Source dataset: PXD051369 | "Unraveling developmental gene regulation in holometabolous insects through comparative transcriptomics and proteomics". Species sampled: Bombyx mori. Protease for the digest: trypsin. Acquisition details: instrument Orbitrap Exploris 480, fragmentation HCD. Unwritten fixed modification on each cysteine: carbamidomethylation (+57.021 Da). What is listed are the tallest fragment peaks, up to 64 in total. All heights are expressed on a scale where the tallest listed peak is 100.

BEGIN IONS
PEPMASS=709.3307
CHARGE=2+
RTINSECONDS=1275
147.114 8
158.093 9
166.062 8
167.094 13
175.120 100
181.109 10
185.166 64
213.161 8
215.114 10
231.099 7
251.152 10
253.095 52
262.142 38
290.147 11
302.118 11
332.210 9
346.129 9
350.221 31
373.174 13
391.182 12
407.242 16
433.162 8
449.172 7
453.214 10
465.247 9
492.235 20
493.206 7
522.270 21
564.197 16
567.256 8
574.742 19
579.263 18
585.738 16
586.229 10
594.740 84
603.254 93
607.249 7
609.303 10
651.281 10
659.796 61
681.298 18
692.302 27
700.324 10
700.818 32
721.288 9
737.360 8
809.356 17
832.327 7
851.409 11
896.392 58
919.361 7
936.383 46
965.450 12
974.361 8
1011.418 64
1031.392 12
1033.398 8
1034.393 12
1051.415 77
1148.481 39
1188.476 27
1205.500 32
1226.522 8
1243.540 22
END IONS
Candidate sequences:
* (+43.01)-IIHDSQNNYDR - likely
Neutral mass: 1416.647 Da
Fragment annotation:
| m/z | ion |
|---|---|
| 158.093 | y1-NH3 |
| 175.120 | y1 |
| 290.147 | y2 |
| 407.242 | b3 |
| 453.214 | y3 |
| 522.270 | b4 |
| 567.256 | y4 |
| 574.742 | y9 2+ |
| 609.303 | b5 |
| 681.298 | y5 |
| 700.324 | parent-H2O 2+ |
| 700.818 | parent-NH3 2+ |
| 737.360 | b6 |
| 809.356 | y6 |
| 851.409 | b7 |
| 896.392 | y7 |
| 965.450 | b8 |
| 1011.418 | y8 |
| 1148.481 | y9 |
| 1226.522 | b10-NH3 |
| 1243.540 | b10 |